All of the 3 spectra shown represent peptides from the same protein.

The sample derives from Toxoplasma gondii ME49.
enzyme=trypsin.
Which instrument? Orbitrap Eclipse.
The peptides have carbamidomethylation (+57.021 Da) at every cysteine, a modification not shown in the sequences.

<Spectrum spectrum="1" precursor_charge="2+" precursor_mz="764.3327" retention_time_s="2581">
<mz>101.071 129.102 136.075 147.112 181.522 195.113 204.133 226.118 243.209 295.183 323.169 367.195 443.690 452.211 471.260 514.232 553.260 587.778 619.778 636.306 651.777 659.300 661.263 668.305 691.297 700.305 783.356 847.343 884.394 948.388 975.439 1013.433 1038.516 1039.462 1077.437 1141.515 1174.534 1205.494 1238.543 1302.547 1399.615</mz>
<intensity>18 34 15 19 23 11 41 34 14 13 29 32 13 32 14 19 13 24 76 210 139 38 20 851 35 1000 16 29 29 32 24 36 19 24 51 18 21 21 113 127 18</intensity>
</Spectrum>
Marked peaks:
m/z 101.07: a2
m/z 129.10: y1-H2O
m/z 136.08: imm. Y
m/z 147.11: y1
m/z 195.11: int(PP)
m/z 204.13: y2
m/z 226.12: b3
m/z 323.17: b4
m/z 367.20: y3
m/z 452.21: int(PPQE)
m/z 514.23: y4
m/z 553.26: int(PPQET)
m/z 619.78: y10-CH4SO++
m/z 651.78: y10++
m/z 661.26: y5
m/z 668.31: y11-CH4SO++
m/z 691.30: y11-H2O++
m/z 700.31: y11++
m/z 847.34: y6
m/z 884.39: y7-CH4SO
m/z 948.39: y7
m/z 1013.43: y8-CH4SO
m/z 1077.44: y8
m/z 1205.49: y9
m/z 1238.54: y10-CH4SO
m/z 1302.55: y10
m/z 1399.62: y11
Best hit: GAPPQETWM[+15.9949]M[+15.9949]YGK (prob. 0.99)

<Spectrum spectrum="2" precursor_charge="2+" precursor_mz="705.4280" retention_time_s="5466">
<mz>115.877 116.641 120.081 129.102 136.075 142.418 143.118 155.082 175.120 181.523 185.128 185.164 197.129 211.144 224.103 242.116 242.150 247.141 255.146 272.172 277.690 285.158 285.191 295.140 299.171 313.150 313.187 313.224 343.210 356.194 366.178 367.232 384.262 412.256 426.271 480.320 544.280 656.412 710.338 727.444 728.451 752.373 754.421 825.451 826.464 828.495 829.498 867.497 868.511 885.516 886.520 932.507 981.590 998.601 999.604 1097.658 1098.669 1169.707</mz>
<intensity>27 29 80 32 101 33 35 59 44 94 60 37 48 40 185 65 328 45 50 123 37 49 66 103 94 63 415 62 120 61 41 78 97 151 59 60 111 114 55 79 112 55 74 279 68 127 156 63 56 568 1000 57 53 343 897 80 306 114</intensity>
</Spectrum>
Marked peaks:
m/z 175.12: y1
m/z 242.15: b3
m/z 255.15: y2-NH3
m/z 272.17: y2
m/z 285.19: a4
m/z 313.19: b4
m/z 343.21: y3
m/z 384.26: a5
m/z 412.26: b5
m/z 656.41: y6
m/z 727.44: y7
m/z 828.50: y8
m/z 885.52: y9
m/z 998.60: y10
Best hit: GALAVLGTASLLAPR (prob. 0.99)

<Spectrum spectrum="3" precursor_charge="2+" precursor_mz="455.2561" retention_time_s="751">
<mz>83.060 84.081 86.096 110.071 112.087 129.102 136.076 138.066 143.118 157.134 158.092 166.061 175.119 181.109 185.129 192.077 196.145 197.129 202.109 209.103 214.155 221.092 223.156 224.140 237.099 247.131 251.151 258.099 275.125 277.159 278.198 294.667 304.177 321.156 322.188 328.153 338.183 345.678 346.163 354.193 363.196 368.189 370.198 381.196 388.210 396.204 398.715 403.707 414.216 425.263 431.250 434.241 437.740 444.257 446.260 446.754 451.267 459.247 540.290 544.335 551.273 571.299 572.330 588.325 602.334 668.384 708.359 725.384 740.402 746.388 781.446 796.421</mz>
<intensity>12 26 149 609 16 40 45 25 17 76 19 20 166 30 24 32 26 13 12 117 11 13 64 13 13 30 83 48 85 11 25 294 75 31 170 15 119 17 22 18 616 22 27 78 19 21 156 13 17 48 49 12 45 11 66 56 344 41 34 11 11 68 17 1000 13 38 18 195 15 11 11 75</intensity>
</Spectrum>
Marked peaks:
m/z 86.10: imm. L/I
m/z 110.07: imm. H
m/z 112.09: imm. R-NH3
m/z 136.08: imm. Y
m/z 157.13: a2
m/z 158.09: y1-NH3
m/z 175.12: y1
m/z 181.11: int(AH-CO)
m/z 185.13: b2
m/z 209.10: int(AH)
m/z 223.16: int(HI-CO)
m/z 247.13: int(HH-CO)
m/z 251.15: int(HI)
m/z 275.13: int(HH)
m/z 294.67: y4++
m/z 304.18: b3-H2O
m/z 321.16: y2-NH3
m/z 322.19: b3
m/z 338.18: y2
m/z 346.16: int(AHH)
m/z 363.20: y5++
m/z 388.21: int(HHI)
m/z 398.72: y6++
m/z 414.22: int(HIY)
m/z 431.25: a4
m/z 434.24: y3-NH3
m/z 451.27: y3
m/z 459.25: b4
m/z 544.34: a5
m/z 551.27: int(HHIY)
m/z 571.30: y4-NH3
m/z 572.33: b5
m/z 588.33: y4
m/z 708.36: y5-NH3
m/z 725.38: y5
m/z 796.42: y6
Best hit: LAHHIYR (prob. 0.99)

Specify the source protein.
Glutathione s-transferase, n-terminal domain containing protein (TGME49_306030, A0A125YIG5).

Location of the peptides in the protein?
LAHHIYR (3-9), GALAVLGTASLLAPR (15-29), GAPPQETWMMYGK (316-328).

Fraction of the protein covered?
Covered: 35 of 333 residues = 11%.